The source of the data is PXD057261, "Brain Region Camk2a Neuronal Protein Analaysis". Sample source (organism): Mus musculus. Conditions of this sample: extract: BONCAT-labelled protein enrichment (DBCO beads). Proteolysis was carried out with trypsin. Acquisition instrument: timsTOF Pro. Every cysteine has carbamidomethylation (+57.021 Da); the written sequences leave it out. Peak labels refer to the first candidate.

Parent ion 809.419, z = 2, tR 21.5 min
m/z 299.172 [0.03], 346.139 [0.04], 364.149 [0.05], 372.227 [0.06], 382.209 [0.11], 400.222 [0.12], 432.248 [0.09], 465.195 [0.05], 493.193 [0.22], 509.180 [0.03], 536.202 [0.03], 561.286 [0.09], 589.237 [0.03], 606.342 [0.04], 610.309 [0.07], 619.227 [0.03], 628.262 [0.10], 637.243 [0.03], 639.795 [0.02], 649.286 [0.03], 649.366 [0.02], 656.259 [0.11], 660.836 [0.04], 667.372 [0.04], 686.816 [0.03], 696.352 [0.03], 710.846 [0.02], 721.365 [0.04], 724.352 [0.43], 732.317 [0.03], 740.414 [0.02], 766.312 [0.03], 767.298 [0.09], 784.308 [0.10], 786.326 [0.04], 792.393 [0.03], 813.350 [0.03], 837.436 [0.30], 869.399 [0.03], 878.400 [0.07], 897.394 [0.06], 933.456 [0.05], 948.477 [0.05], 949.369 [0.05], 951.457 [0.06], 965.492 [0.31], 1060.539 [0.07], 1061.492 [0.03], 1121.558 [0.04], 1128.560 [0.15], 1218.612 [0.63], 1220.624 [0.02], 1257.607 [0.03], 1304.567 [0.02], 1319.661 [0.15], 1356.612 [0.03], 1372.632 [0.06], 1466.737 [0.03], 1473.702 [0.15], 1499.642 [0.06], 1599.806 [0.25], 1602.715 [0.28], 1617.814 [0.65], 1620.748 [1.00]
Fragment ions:
  299.172 b_4
  372.227 a_5
  382.209 b_5-H2O
  400.222 b_5
  561.286 y_9 2+
  606.342 y_4
  649.366 b_8-H2O
  667.372 b_8
  721.365 y_5
  933.456 y_7-H2O
  951.457 y_7
  1121.558 y_9
  1218.612 y_10
  1319.661 y_11
Best hit: AGVATPGLTEDQLW[+3.9949]R (confidence 35%)